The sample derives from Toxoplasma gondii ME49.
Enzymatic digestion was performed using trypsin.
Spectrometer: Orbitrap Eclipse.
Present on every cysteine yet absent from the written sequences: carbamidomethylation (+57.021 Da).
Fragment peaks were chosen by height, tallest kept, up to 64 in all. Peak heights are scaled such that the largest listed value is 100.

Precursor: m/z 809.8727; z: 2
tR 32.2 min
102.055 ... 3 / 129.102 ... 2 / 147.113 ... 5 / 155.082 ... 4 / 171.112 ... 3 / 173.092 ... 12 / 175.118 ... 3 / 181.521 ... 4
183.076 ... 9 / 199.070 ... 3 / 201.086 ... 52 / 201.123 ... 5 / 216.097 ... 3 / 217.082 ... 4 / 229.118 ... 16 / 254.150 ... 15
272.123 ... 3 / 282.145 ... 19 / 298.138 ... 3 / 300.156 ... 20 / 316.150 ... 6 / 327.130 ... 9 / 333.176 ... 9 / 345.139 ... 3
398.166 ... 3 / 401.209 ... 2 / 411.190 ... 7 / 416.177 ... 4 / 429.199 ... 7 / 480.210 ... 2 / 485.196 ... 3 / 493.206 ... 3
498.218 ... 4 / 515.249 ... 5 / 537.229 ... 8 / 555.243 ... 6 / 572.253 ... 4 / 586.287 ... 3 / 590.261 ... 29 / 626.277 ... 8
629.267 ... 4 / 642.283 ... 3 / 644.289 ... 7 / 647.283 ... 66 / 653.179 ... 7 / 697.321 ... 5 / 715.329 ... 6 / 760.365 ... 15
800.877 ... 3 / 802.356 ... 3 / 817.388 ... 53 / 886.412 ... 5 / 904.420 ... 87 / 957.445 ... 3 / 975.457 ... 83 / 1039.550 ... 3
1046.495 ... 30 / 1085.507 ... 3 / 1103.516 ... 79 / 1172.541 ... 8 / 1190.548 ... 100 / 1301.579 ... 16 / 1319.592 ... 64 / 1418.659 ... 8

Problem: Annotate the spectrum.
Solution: 102.055 -> a1, 129.102 -> y1-H2O, 147.113 -> y1, 155.082 -> internal GP, 171.112 -> internal AV, 173.092 -> a2, 183.076 -> b2-H2O, 199.070 -> internal ES-H2O, 201.086 -> b2, 201.123 -> internal VE-CO, 216.097 -> internal SGA, 217.082 -> internal ES, 229.118 -> internal VE, 282.145 -> b3-H2O, 300.156 -> b3, 316.150 -> y3-NH3, 333.176 -> y3, 345.139 -> internal ESGA, 411.190 -> b4-H2O, 429.199 -> b4, 493.206 -> y4, 498.218 -> b5-H2O, 555.243 -> b6-H2O, 572.253 -> y5-H2O, 590.261 -> y5, 626.277 -> b7-H2O, 629.267 -> y6-H2O, 644.289 -> b7, 647.283 -> y6, 697.321 -> b8-H2O, 715.329 -> b8, 760.365 -> y7, 802.356 -> b9, 817.388 -> y8, 886.412 -> y9-H2O, 904.420 -> y9, 957.445 -> y10-H2O, 975.457 -> y10, 1046.495 -> y11, 1085.507 -> y12-H2O, 1103.516 -> y12, 1172.541 -> y13-H2O, 1190.548 -> y13, 1301.579 -> y14-H2O, 1319.592 -> y14, 1418.659 -> y15

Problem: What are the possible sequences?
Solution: EAVESGAASGLGPCGEK
Match probability: 99%

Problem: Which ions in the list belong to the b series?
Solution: b2, b3, b4, b7, b8 and b9.

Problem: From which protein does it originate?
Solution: SWI2/SNF2 ISWI-like SANT (SANT, S8GK42), residues 167 to 183.

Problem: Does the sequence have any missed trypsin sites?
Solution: Zero missed sites.